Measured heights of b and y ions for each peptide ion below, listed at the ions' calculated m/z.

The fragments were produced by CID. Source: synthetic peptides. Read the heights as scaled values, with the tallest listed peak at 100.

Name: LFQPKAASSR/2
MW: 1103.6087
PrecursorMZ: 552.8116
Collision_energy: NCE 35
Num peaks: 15
261.160 10 b2
262.151 3 y2
310.180 1 y6^2
358.706 4 y7^2
389.218 10 b3
420.220 5 y4
422.735 5 y8^2
491.257 9 y5
496.270 8 y9^2
619.352 4 y6
685.403 3 b6
716.405 100 y7
843.472 46 b8
844.464 15 y8
930.504 3 b9

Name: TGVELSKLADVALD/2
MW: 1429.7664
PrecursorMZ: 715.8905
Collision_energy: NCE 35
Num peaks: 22
247.129 9 y2
258.145 1 b3
318.166 14 y3
387.187 4 b4
417.234 6 y4
500.271 9 b5
507.777 3 b10^2
532.261 15 y5
557.311 25 b11^2
587.304 8 b6
592.830 100 b12^2
603.298 5 y6
649.372 86 b13^2
828.483 10 b8
844.477 5 y8
899.520 47 b9
931.509 12 y9
1014.547 18 b10
1044.594 5 y10
1113.615 63 b11
1173.636 4 y11
1184.652 43 b12

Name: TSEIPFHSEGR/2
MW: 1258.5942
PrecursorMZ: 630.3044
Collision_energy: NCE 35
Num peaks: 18
232.140 3 y2
318.130 14 b3
361.183 1 y3
406.701 2 b7^2
415.201 15 y7^2
431.214 8 b4
448.215 7 y4
471.743 16 y8^2
536.265 5 y9^2
579.781 4 y10^2
585.274 12 y5
732.342 4 y6
812.394 4 b7
829.395 100 y7
899.426 2 b8
942.479 4 y8
1028.468 5 b9
1071.522 2 y9

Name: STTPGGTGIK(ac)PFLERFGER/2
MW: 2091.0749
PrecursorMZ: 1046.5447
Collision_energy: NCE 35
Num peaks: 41
361.183 5 y3
387.187 2 b4
444.209 1 b5
501.230 2 b6
508.251 19 y4
520.275 1 b11^2
575.804 2 y9^2
602.278 2 b7
659.299 1 b8
660.857 8 y10^2
664.353 23 y5
714.872 3 b14^2
717.399 5 y11^2
745.909 17 y12^2
772.384 2 b9
793.395 3 y6
796.433 9 y13^2
824.944 15 y14^2
853.455 9 y15^2
866.457 3 b16^2
894.968 3 b17^2
901.981 100 y16^2
906.479 15 y7
942.489 6 b10
952.505 23 y17^2
959.489 4 b18^2
1003.029 17 y18^2
1053.548 2 y8
1150.600 24 y9
1186.610 3 b12
1299.694 3 b13
1320.706 8 y10
1428.737 6 b14
1433.790 2 y11
1490.811 3 y12
1584.838 10 b15
1648.881 3 y14
1705.902 2 y15
1731.906 3 b16
1788.928 2 b17
1917.970 28 b18

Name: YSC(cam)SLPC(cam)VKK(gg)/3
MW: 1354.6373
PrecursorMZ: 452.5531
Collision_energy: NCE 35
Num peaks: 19
244.663 1 y3^2
251.103 14 b2
261.156 6 y1
324.679 2 y4^2
373.205 100 y5^2
389.251 10 y2
411.133 7 b3
429.747 11 y6^2
473.263 10 y7^2
488.319 10 y3
498.165 7 b4
548.252 8 b9^2
553.278 47 y8^2
596.794 22 y9^2
611.249 12 b5
648.350 8 y4
708.302 3 b6
745.403 21 y5
858.487 1 y6